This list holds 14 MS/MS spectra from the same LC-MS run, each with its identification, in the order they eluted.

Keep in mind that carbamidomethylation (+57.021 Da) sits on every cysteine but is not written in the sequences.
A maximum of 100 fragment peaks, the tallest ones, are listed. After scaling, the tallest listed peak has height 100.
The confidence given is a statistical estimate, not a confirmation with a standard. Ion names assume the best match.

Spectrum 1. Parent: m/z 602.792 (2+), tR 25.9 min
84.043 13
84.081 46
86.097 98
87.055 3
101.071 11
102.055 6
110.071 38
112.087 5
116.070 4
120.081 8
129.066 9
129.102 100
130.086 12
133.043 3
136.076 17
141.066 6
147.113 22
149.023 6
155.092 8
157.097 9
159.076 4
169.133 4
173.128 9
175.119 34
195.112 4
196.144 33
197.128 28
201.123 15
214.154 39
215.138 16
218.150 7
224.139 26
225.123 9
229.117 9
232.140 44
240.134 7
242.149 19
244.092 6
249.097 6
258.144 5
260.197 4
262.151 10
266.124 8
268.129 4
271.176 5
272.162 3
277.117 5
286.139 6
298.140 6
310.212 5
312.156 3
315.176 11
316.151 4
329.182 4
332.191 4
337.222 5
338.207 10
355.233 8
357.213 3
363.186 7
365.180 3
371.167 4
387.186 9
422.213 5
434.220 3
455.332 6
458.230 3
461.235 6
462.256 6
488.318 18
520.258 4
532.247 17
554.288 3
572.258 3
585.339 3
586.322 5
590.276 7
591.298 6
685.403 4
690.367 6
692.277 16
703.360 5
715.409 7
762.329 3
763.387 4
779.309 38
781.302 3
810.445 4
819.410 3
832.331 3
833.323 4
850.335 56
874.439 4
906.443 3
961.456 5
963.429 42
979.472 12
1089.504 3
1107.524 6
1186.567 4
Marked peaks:
84.043: Imm-Q-NH3
86.097: Imm-L/I
101.071: a1
112.087: Imm-R-NH3
133.043: Imm-C(cam)
175.119: y1
214.154: a2
224.139: b2-H2O
225.123: b2-NH3
232.140: y2
242.149: b2
272.162: internal IAS
337.222: b3-H2O
338.207: b3-NH3
355.233: b3
532.247: y5
692.277: y6
779.309: y7
832.331: y8-H2O
833.323: y8-NH3
963.429: y9
Best match: QLIASCGQDGR
Confidence: very strong
Next best: none close
Elemental formula: C47H81N17O18S | Bonds covered: 7 of 10 | Order not shown by the fragments: Q1-L2, G7-D9

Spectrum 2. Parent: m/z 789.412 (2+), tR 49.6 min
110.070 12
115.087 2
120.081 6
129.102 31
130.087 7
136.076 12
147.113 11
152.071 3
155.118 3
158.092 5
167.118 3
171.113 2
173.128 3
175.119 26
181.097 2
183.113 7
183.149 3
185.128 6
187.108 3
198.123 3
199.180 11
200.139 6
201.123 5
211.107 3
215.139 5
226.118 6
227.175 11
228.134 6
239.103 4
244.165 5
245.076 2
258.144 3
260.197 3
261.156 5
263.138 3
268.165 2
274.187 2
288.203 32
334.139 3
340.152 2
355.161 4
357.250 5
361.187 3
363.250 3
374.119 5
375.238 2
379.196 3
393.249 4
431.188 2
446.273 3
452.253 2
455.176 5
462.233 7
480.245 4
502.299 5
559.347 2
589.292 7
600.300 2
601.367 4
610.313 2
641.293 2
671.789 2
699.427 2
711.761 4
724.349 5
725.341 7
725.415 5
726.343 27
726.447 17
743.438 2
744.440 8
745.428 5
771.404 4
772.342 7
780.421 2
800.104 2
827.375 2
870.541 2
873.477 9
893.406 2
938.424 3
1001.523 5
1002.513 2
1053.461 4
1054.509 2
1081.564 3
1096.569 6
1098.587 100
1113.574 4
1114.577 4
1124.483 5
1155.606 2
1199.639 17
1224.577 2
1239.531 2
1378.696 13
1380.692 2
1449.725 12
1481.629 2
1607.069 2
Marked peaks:
120.081: Imm-F
129.102: y1-H2O
130.087: y1-NH3
136.076: Imm-Y
147.113: y1
183.113: b2-NH3
200.139: b2
261.156: y2
745.428: b6
1378.696: y10
1449.725: y11
Best match: KAFREIVYM(+15.99)YNK
Confidence: strong
Next best: none close
Elemental formula: C73H112N18O19S | Bonds covered: 5 of 11 | Order not shown by the fragments: F3-I6, V7-Y10

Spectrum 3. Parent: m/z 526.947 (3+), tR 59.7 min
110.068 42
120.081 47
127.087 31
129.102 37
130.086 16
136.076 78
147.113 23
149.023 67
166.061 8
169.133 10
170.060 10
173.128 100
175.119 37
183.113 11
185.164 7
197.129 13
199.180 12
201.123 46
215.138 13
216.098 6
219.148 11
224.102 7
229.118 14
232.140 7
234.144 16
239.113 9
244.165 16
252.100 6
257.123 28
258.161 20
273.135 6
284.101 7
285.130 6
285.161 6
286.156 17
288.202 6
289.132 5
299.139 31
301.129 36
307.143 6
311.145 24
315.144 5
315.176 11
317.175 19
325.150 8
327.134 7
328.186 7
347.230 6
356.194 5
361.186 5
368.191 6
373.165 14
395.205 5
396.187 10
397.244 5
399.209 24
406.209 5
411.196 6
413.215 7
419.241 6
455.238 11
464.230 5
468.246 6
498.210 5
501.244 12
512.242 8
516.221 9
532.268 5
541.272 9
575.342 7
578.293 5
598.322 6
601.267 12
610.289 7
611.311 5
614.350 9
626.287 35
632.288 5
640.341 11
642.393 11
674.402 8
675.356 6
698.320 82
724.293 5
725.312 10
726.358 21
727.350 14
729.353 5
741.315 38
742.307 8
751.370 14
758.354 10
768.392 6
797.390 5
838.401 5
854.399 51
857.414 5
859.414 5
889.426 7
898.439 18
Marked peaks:
175.119: y1
252.100: b3-NH3
368.191: b4
399.209: y3
601.267: y5
698.320: y6
797.390: y7
898.439: y8
Best match: NGPVTVITVPSDHSR
Confidence: strong
Next best: none close
Elemental formula: C67H111N21O23 | Bonds covered: 7 of 14 | Protein: Expressed conserved protein (G4LX32) | Position in protein: 179-193 | Order not shown by the fragments: N1-V4, T5-I7, S11-D12, H13-S14

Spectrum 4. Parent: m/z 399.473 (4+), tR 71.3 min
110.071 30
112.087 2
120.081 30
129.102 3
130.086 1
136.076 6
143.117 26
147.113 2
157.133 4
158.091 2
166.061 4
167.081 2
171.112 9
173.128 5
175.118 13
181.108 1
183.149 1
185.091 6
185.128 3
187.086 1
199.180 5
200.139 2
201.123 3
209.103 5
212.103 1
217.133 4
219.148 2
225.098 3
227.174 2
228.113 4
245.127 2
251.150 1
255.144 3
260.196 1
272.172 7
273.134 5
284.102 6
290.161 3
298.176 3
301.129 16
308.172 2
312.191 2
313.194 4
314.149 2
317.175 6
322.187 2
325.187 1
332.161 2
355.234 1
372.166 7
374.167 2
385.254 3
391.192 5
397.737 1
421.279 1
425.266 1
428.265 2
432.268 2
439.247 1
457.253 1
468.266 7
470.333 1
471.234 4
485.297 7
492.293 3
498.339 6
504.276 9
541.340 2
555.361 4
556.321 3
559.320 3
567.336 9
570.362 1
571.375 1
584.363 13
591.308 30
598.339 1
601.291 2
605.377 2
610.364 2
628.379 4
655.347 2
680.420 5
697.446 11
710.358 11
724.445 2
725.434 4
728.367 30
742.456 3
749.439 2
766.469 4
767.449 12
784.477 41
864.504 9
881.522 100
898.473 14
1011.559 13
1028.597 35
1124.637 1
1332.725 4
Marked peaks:
110.071: Imm-H
112.087: Imm-R-NH3
136.076: Imm-Y
158.091: y1-NH3
175.118: y1
245.127: b2-H2O
308.172: internal GIH
322.187: internal HAI
355.234: internal AILG
372.166: internal YHA
374.167: y3-NH3
391.192: y3
471.234: b4
504.276: y4
591.308: y5
598.339: y11++
710.358: y6-H2O
728.367: y6
898.473: y8
1011.559: y9
1124.637: y10
1332.725: y12
Best match: VYHAILGIHSLSER
Confidence: very strong
Next best: none close
Elemental formula: C72H115N21O20 | Bonds covered: 10 of 13 | Protein: Dolichyl-diphosphooligosaccharide--protein glycosyltransferase subunit 2 (G4LWX4) | Position in protein: 58-71 | Order not shown by the fragments: V1-Y2, G7-I8, S12-E13

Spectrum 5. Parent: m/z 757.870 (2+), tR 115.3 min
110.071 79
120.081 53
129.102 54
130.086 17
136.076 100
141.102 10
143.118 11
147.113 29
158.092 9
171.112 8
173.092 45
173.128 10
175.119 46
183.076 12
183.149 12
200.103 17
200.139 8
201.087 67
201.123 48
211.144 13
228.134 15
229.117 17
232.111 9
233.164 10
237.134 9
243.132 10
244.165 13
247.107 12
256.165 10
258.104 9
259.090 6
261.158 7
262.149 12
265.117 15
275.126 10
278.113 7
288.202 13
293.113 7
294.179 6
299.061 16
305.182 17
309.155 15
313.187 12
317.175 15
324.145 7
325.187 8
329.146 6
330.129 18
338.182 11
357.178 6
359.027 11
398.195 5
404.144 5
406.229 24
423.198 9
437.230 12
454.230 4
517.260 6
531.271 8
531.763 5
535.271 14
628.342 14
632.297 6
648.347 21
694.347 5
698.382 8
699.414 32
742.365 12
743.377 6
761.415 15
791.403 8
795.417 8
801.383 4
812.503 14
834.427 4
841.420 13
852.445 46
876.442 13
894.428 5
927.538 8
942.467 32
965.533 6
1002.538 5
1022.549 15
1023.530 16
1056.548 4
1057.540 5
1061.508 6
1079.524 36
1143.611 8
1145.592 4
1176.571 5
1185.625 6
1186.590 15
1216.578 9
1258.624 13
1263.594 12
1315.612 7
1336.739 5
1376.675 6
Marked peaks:
120.081: Imm-F
129.102: y1-H2O
130.086: y1-NH3
136.076: Imm-Y
147.113: y1
173.092: a2
183.076: b2-H2O
200.139: y2-H2O
201.087: b2
201.123: y2-NH3
228.134: internal GIG
305.182: y3
330.129: b3
406.229: y4
517.260: y5-H2O
535.271: y5
795.417: y7
834.427: y8-H2O
852.445: y8
965.533: y9
1022.549: y10
1185.625: y11
Best match: AEEYGIGFLETSAK
Confidence: very strong
Next best: none close
Elemental formula: C68H103N15O24 | Bonds covered: 10 of 13 | Protein: Ras-related protein Rab-13 (Q26554) | Position in protein: 141-154 | Order not shown by the fragments: A1-E2, F8-L9, S12-A13

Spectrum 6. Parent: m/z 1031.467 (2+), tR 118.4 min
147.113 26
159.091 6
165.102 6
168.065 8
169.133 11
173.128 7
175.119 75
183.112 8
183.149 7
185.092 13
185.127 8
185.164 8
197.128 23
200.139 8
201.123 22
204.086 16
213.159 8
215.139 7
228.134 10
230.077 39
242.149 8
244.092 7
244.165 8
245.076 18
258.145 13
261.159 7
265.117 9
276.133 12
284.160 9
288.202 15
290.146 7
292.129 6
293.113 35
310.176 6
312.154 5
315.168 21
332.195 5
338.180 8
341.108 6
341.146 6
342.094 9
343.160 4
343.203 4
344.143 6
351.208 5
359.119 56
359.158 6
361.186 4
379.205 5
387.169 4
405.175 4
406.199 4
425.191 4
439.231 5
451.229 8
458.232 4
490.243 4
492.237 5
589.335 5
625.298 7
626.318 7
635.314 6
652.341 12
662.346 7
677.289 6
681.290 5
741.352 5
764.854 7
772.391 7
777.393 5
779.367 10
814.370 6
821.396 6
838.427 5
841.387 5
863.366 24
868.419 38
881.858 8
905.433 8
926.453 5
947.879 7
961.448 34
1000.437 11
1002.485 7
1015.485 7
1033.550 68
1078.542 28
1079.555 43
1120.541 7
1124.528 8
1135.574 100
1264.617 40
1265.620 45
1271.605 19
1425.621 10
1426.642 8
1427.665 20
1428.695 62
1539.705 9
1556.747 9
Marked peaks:
175.119: y1
230.077: b2
315.168: internal NVT
338.180: y2
341.108: b3-H2O
342.094: b3-NH3
343.160: internal ENV
359.119: b3
387.169: internal EFQ-H2O
405.175: internal EFQ
439.231: y3
635.314: y5-NH3
652.341: y5
868.419: y7
1078.542: y9
1079.555: y9 13C
1135.574: y10
1264.617: y11
1265.620: y11 13C
1427.665: y12
Best match: NDEFQYEGPLSENVTYR with an M+1 precursor
Confidence: strong
Next best: none close
Elemental formula: C90H129N23O33 | Bonds covered: 11 of 16 | Order not shown by the fragments: N1-D2, F4-Q5, P9-L10, S11-E12, N13-V14

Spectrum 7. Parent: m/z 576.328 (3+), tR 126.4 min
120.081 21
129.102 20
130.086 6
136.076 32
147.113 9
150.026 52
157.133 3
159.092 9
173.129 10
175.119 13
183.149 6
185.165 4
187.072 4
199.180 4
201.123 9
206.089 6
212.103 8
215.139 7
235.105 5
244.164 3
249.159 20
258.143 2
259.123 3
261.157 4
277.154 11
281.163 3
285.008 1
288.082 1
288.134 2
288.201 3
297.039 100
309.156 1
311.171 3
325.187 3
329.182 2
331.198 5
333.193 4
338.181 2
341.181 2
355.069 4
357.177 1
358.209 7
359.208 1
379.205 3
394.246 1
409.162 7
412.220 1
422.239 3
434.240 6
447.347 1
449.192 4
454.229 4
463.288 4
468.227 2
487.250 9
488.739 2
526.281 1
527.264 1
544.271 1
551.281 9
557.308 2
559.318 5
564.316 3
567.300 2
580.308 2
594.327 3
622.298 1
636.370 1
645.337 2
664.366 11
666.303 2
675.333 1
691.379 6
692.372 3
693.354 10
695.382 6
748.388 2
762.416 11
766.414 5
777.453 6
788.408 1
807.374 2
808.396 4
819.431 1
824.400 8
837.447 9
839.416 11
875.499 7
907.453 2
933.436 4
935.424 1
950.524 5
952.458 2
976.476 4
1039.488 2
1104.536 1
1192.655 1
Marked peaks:
129.102: y1-H2O
130.086: y1-NH3
147.113: y1
183.149: a2
394.246: a4
422.239: b4
463.288: y4
594.327: y5
636.370: a6
664.366: b6
695.382: y6
766.414: y7
777.453: b7
819.431: y8-H2O
837.447: y8
950.524: y9
1192.655: y11
Best match: LPPNIEIIAATMSKTK
Confidence: strong
Next best: none close
Elemental formula: C77H135N19O23S | Bonds covered: 10 of 15 | Protein: Tegument antigen (A12, P14202) | Position in protein: 96-111 | Order not shown by the fragments: L1-N4, S13-T15

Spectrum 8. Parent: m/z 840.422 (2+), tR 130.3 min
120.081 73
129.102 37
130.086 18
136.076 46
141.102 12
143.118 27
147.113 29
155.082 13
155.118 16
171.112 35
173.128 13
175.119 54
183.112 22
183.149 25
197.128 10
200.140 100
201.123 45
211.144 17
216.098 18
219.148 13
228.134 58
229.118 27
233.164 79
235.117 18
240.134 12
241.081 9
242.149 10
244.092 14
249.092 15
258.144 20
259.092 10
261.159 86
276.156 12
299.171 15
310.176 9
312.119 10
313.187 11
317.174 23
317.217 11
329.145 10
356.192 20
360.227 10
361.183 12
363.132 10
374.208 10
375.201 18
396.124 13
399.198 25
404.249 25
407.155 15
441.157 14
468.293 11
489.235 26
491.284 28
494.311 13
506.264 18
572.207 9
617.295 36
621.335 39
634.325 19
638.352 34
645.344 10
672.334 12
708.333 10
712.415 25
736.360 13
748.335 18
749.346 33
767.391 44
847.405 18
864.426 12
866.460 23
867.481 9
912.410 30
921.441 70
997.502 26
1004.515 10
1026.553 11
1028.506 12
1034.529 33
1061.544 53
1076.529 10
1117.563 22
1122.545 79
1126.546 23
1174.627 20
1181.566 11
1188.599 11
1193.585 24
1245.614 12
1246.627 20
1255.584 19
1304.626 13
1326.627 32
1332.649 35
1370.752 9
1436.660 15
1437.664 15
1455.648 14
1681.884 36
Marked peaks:
120.081: Imm-F
143.118: a2
171.112: b2
175.119: y1
361.183: y3
621.335: y5
736.360: y6
864.426: y7
921.441: y8
1034.529: y9
1117.563: y10-CH4SO
1181.566: y10
1188.599: y11-CH4SO
1245.614: y12-CH4SO
1332.649: y13-CH4SO
Best match: AVLSGAM(+15.99)LGQDFLADR
Confidence: very strong
Next best: none close
Elemental formula: C72H118N20O24S | Bonds covered: 9 of 15 | Order not shown by the fragments: A1-V2, L3-A6, F12-L13, A14-D15
Another precursor seems to contribute: NIQAEEMVEFSSGLK/2 at m/z 841.40, with y1 147.113, b2 228.134, y3 317.217, b3 356.192, y4 404.249, y5 491.284, y6 638.352, y7 767.391, y8 866.460, y9 997.502, y10 1126.546, y11 1255.584, y12 1326.627

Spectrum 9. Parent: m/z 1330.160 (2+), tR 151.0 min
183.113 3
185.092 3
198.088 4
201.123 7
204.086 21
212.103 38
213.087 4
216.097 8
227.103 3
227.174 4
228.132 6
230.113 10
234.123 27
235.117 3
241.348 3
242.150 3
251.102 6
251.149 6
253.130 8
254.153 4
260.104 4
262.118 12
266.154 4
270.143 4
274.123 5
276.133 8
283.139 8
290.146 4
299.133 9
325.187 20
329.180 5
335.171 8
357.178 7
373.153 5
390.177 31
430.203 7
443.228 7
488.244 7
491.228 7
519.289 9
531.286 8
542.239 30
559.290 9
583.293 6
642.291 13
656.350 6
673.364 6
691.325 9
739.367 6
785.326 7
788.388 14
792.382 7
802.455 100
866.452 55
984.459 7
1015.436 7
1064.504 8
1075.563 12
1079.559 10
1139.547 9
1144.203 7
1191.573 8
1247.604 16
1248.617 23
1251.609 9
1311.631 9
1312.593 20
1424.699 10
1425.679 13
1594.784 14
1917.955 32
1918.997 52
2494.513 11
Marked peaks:
234.123: a2
262.118: b2
373.153: b3-NH3
390.177: b3
491.228: b4
739.367: y14-H2O++
802.455: y8-CH4SO
866.452: y8
984.459: b9-NH3
1139.547: y10
1311.631: y12
1424.699: y13
Best match: NFQTSVPNIYAIGDCIPGPM(+15.99)LAHK
Confidence: strong
Next best: none close
Elemental formula: C118H183N31O35S2 | Bonds covered: 7 of 23 | Protein: Dihydrolipoyl dehydrogenase (G4VCN8) | Position in protein: 329-352 | Order not shown by the fragments: N1-F2, S5-A11, G13-D14, C15-I16, P17-K24

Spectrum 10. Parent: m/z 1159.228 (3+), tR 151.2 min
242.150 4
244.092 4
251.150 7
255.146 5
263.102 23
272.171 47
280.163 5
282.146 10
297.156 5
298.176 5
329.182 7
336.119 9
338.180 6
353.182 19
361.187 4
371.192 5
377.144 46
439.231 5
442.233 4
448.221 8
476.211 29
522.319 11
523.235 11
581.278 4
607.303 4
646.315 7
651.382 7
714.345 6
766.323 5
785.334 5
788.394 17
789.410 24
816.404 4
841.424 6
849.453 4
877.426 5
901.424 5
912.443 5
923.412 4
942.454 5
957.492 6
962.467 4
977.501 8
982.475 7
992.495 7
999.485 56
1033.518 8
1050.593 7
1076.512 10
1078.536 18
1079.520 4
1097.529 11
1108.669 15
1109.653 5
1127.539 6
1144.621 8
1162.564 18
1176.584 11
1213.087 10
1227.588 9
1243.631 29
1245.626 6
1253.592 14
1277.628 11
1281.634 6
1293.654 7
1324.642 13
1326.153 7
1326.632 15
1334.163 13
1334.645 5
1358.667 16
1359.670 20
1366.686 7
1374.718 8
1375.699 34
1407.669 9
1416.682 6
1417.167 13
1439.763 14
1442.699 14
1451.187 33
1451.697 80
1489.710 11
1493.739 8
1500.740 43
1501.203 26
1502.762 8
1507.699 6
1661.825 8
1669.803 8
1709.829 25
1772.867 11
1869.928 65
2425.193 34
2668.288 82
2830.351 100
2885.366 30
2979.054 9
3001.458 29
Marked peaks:
255.146: y2-NH3
263.102: b2
272.171: y2
361.187: internal FNV
377.144: b3
448.221: a4
476.211: b4
646.315: b6
841.424: y15++
912.443: y17++
923.412: b8
982.475: y9-NH3
999.485: y9
1076.512: b19++
1162.564: y21++
1213.087: y22++
1227.588: y11
1324.642: y12
1334.163: y24++
1442.699: y26-NH3++
1451.187: y26++
1451.697: y26++ 13C
1489.710: b27++
1500.740: y27++
2425.193: y22
2830.351: y25
Best match: DFNVVAYNQTMQQIAASNRPIDVNSNSPEPR
Confidence: very strong
Next best: none close
Elemental formula: C147H231N45O51S | Bonds covered: 16 of 30 | Order not shown by the fragments: D1-F2, M11-I14, S17-R19, I21-D22, V23-S27, P28-E29, P30-R31

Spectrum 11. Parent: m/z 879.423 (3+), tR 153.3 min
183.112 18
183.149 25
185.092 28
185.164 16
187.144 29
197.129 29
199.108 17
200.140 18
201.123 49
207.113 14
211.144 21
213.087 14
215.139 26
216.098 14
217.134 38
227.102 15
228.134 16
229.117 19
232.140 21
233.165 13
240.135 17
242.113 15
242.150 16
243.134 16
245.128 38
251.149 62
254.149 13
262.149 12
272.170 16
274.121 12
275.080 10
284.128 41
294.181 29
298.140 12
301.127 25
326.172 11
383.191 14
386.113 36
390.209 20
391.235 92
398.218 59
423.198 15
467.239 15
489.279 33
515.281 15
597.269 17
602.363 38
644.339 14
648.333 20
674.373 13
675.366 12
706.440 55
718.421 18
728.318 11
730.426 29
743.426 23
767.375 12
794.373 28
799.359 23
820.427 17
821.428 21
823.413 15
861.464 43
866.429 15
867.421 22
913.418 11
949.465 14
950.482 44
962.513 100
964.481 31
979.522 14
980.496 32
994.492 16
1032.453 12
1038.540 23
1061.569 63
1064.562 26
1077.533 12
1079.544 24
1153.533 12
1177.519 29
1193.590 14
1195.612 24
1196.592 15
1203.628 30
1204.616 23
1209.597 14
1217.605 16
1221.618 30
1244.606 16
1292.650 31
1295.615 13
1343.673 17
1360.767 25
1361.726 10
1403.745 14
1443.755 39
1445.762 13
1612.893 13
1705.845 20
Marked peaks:
242.113: internal PSG
245.128: y2-NH3
262.149: y2
390.209: y3
489.279: y4
602.363: y5
728.318: b8
730.426: y6
799.359: b9
861.464: y7
913.418: b10
962.513: y8
1061.569: y9
1177.519: b12
1217.605: y23++
1705.845: y15-H2O
Best match: SDPSGGNLANTYP(+15.99)ADVVTMQIVQSR
Confidence: very strong
Next best: none close
Elemental formula: C110H178N32O41S | Bonds covered: 13 of 24 | Protein: Eukaryotic translation initiation factor 3 subunit G (A0A5K4F5N0) | Position in protein: 74-98 | Order not shown by the fragments: S1-D2, P3-L8, T11-Y12, P13-V16, S24-R25

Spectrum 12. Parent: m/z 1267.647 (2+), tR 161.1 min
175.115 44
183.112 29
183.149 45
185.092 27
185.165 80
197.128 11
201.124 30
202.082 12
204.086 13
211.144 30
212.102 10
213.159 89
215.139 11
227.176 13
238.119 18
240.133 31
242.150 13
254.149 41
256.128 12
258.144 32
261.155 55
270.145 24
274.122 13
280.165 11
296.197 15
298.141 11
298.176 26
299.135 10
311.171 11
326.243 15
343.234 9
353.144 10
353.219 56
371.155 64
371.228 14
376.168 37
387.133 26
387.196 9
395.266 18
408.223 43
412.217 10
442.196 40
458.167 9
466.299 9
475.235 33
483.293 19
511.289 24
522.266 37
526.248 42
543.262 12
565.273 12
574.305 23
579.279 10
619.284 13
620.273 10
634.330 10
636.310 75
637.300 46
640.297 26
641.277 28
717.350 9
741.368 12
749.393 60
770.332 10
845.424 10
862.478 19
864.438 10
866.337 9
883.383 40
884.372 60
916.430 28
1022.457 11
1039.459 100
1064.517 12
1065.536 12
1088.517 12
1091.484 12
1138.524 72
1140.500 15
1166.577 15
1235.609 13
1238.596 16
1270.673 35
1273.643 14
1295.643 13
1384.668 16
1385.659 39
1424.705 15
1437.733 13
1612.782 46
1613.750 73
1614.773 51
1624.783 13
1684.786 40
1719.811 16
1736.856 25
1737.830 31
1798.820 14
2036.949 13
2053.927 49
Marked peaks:
261.155: y3
270.145: b3-H2O
408.223: y4
522.266: y5
619.284: y6-NH3
636.310: y6
749.393: y7
862.478: y8
1719.811: y17-NH3
1736.856: y17
Best match: TSVPLSGGVGGSLQETSDIINNFGGK
Confidence: strong
Next best: none close
Elemental formula: C108H176N30O40 | Bonds covered: 7 of 25 | Protein: Dehydrogenase/reductase SDR family member 1 (A0A5K4F1L1) | Position in protein: 39-64 | Order not shown by the fragments: T1-V9, G10-D18, G24-K26

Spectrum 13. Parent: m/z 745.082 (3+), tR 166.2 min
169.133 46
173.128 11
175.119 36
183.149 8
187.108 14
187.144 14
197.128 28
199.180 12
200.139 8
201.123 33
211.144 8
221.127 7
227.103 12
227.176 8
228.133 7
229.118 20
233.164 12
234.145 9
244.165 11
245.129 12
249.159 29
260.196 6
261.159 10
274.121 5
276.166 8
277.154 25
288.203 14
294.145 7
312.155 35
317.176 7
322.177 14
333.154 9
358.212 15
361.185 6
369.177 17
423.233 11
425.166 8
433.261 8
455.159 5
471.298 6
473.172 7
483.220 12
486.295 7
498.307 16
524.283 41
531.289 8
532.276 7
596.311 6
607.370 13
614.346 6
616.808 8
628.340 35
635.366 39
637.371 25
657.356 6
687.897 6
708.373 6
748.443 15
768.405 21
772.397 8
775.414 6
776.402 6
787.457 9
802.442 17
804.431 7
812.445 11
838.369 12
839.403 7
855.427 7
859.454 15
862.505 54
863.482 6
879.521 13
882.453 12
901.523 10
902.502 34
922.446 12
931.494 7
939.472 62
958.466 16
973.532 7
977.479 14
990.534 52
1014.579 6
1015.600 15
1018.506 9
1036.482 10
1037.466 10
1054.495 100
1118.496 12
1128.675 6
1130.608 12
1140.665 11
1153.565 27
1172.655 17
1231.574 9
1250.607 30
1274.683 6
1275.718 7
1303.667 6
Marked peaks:
234.145: y2
423.233: b7-NH3++
498.307: b4
607.370: a5
635.366: b5
687.897: b12++
748.443: b6
859.454: y7
862.505: b7
973.532: b8-NH3
990.534: b8
1130.608: y10
1172.655: b10-H2O
Best match: LRLDHLNQISLAFTTYLSK
Confidence: strong
Next best: none close
Elemental formula: C102H165N27O29 | Bonds covered: 8 of 18 | Protein: Voltage-dependent anion-selective channel protein 1 (G4VN15) | Position in protein: 236-254 | Order not shown by the fragments: L1-D4, S10-A12, F13-L17, S18-K19

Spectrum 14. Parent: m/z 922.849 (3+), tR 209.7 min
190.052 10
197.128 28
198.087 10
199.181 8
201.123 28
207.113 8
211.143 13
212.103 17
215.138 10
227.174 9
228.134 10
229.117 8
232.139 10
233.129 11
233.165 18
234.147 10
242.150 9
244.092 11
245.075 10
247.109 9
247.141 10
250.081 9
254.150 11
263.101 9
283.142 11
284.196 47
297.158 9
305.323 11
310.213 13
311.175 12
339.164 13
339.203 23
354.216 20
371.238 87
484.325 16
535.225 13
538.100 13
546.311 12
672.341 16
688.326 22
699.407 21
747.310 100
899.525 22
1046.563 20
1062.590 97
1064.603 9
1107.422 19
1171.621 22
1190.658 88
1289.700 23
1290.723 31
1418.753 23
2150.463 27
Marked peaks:
234.147: y4-NH3++
284.196: b3
310.213: internal IPV
339.203: internal PLQ
354.216: y3-NH3
371.238: y3
484.325: y4
699.407: y6
899.525: y8
1062.590: y9
1190.658: y10
1289.700: y11
Best match: GLLVDLLSVDNPLQVQYSIQSIPVR
Confidence: strong
Next best: none close
Elemental formula: C125H208N32O38 | Bonds covered: 8 of 24 | Protein: PBPe domain-containing protein (A0A3Q0KG89) | Position in protein: 57-81 | Order not shown by the fragments: G1-L3, V4-Q14, S18-I19, Q20-S21, P23-R25

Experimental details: Biological source: Schistosoma mansoni. The digest was prepared with trypsin.